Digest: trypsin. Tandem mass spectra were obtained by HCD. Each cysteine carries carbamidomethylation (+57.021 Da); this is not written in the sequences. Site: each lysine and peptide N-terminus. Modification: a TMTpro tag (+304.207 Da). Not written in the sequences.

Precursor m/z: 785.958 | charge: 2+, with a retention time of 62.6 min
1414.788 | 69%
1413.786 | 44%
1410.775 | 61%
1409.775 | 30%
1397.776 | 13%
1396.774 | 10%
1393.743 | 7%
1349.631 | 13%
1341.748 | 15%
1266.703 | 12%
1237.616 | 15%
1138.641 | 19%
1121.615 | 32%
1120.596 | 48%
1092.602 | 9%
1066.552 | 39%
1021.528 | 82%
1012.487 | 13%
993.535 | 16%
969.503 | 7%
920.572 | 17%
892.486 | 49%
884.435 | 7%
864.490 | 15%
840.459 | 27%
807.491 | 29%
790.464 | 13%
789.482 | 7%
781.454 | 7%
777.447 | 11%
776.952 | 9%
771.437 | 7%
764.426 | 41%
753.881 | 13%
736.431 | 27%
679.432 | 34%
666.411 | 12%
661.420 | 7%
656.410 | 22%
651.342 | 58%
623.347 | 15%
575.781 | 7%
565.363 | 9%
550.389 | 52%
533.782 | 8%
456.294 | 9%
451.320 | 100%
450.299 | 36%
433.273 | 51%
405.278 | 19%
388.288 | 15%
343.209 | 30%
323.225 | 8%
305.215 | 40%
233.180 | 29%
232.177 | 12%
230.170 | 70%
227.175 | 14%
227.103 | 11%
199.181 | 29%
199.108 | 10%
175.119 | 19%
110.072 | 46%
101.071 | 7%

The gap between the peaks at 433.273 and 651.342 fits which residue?
The distance between the peaks is 218.069, which fits the residue mass of tryptophan (W) with dioxidation, 218.069.

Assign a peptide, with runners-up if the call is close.
QW[Dioxidation]LQEVK
Conf.: 0.90

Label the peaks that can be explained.
y1 = 451.320 | b5 = 1021.528 | b2 = 651.342 | y2 = 550.389 | b1 = 433.273 | b4 = 892.486 | b6 = 1120.596 | b3 = 764.426 | intact tag = 305.215 | y3 = 679.432 | y6-NH3 = 1121.615 | y4 = 807.491 | a3 = 736.431 | y6 = 1138.641 | a1 = 405.278 | y5 = 920.572 | a5 = 993.535 | a4 = 864.490 | a2 = 623.347 | y4-NH3 = 790.464 | p-NH3 2+ = 777.447 | p-H2O 2+ = 776.952 | a6 = 1092.602 | y3-H2O = 661.420 | y4-H2O = 789.482 | immonium Q = 101.071

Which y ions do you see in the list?
y1, y2, y3, y4, y5 and y6.

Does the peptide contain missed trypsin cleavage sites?
Zero missed sites.